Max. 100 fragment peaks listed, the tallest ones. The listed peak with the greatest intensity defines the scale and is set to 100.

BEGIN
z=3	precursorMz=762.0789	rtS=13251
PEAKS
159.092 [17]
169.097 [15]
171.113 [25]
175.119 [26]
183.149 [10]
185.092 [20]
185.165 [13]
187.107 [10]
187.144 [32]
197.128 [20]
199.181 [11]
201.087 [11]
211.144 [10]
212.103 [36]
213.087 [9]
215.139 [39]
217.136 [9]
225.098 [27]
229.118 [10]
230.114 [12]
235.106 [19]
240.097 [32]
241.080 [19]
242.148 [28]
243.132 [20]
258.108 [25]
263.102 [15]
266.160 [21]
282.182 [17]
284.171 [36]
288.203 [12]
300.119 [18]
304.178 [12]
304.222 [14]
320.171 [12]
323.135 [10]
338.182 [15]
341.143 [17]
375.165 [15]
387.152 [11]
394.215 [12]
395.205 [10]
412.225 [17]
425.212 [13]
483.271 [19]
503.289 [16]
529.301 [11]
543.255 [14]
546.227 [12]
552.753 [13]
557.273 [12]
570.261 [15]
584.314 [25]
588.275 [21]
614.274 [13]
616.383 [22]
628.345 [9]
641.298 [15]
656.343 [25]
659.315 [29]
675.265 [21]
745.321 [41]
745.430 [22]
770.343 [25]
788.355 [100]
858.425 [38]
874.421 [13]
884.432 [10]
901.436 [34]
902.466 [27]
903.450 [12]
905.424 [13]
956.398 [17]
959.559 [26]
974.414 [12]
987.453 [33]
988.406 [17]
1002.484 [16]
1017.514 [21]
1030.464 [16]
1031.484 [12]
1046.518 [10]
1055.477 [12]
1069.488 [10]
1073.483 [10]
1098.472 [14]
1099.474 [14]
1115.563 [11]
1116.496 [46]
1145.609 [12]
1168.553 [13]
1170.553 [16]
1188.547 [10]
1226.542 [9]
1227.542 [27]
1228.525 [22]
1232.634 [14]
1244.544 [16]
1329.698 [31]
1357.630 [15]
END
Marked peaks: 175.119 is y1 +R; 288.203 is y2 +L; 503.289 is y4 +QS; 616.383 is y5 +I; 745.430 is y6 +E; 959.559 is y8 +TL; 1145.609 is y10 +DA; 1232.634 is y11 +S; 1329.698 is y12 +P; 187.107 is b2 +VS; 169.097 is b2-H2O; 282.182 is b3-H2O; 656.343 is b6-H2O
Potential peptides:
  VSLPNYPAIPSDATLEIQSLR - probable
Modified residues: none | Chemical formula: C102H166N26O33 | Monoisotopic mass: 2283.2111 Da | Intensity explained: 13% | Protein match: Uncharacterized protein (F7FLU4) | Location: 104-124 | Precursor neutral mass: 2283.215 Da | Residues the ladder does not order: V1-S2, L3-I9, D12-A13, T14-L15, Q18-S19

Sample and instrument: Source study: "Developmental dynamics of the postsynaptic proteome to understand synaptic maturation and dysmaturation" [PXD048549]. The study covers Callithrix jacchus and Mus musculus. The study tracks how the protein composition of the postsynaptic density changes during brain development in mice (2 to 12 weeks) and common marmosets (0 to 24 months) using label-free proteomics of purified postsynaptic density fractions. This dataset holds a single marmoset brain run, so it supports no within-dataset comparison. Experimental condition: health: normal; time: adult; extract: postsynaptic density fraction. The digesting enzyme was trypsin. MS/MS on Q Exactive HF-X, fragmentation by HCD.